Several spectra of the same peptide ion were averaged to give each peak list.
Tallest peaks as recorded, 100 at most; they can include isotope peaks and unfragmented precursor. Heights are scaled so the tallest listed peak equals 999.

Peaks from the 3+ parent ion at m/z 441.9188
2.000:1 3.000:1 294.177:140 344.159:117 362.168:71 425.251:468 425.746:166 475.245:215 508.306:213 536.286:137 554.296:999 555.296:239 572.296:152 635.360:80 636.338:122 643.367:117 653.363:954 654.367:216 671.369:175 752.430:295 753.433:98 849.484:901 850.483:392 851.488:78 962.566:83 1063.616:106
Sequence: YPTLPVVELHR (firm)
Mods: none
Cleavages seen: 7 of 10
Identified fragments: 554.30 y4, 653.36 y5, 849.48 y7, 425.25 y3, 850.48 y7 isotope, 752.43 y6, 555.30 y4 isotope, 654.37 y5 isotope, 475.25 b4, 508.31 int(PTLPV), 671.37 b6, 572.30 b5, 536.29 y4-H2O, 636.34 y5-NH3, 643.37 a6, 344.16 b3-H2O, 1063.62 y9, 753.43 y6 isotope, 962.57 y8, 635.36 y5-H2O, 851.49 y7 2nd isotope, 362.17 b3

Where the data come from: Species of origin: Zea mays. Ion dissociation was performed by CID.